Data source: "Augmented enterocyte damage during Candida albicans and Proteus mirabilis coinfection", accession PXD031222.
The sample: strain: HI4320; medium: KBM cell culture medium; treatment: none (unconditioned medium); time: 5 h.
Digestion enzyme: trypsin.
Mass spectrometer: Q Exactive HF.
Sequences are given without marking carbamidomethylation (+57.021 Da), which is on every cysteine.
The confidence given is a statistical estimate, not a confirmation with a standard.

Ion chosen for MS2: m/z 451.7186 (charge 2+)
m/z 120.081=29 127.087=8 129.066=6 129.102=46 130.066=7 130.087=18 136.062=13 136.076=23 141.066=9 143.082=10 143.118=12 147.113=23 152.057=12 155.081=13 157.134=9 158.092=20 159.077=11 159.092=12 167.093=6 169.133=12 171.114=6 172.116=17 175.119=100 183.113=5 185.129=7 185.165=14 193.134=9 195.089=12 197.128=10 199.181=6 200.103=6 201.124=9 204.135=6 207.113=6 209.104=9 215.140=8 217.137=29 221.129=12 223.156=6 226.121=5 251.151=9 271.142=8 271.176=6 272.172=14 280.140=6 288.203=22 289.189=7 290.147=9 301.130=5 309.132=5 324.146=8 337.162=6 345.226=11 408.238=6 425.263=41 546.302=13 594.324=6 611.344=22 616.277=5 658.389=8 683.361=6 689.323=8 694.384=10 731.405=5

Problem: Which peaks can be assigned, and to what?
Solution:
* 175.119 = y1
* 288.203 = y2
* 425.263 = y3
* 611.344 = y4
* 158.092 = y1-NH3
* 271.176 = y2-NH3
* 408.238 = y3-NH3
* 594.324 = y4-NH3
* 159.092 = W immonium

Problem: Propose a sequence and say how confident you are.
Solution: GSM(+15.99)WHLR
Reliability: 95%
Runners-up: none found

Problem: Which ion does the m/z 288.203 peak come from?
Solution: m/z 288.203 is labelled y2, which refers to the last 2 residues (LR), charge 1+.

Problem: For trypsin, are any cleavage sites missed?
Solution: No missed sites.

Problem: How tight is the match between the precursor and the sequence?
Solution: Using the theoretical m/z of 451.7187, one obtains an error of -0.2 ppm.

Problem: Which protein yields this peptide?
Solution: Valine--tRNA ligase (valS, B4F2M9, Proteus mirabilis), residues 206 to 212.